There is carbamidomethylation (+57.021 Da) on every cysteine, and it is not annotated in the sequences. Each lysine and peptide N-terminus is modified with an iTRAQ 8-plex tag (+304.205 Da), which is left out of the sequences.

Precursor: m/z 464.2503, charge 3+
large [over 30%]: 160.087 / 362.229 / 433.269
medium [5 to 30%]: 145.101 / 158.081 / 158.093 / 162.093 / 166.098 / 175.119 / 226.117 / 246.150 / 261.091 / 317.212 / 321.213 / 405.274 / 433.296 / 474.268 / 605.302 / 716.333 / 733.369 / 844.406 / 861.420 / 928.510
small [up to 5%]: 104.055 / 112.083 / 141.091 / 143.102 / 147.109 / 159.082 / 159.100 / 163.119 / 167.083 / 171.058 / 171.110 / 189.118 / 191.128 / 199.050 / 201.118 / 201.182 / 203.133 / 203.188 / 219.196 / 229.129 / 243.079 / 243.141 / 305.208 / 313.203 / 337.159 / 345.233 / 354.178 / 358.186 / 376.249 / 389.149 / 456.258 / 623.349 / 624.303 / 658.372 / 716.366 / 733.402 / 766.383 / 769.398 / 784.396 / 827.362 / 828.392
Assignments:
104.055 immonium M
158.093 y1-NH3
171.110 internal VA
175.119 y1
226.117 internal PQ
229.129 y2-NH3
243.079 internal ME-H2O
246.150 y2
261.091 internal ME
354.178 internal PQQ
358.186 y6-H2O²⁺
362.229 b1
389.149 internal QME
405.274 a2
433.269 b2
456.258 y4-H2O
474.268 y4
605.302 y5
658.372 b4
716.333 y6-NH3
733.369 y6
769.398 b5-NH3
844.406 y7-NH3
861.420 y7
Candidates, best first:
- GAPQQMEVAR: 99%
Chemical formula: C51[13C]7H99N18[15N]O18S | Calculated mass: 1389.7341 Da | Explained intensity: 51% | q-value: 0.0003 | Measured neutral mass: 1389.729 Da | Order taken from the database: E7-V8

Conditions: The origin of the sample is Mus musculus. Cell pellets after 24 h inhibitor or DMSO treatment; tryptic digestion, iTRAQ 8-plex labelling, peptide fractionation, LC-MS/MS on TripleTOF 5600, quantification with ProteinPilot. The proteins were cleaved with trypsin. The instrument in this experiment was TripleTOF 5600.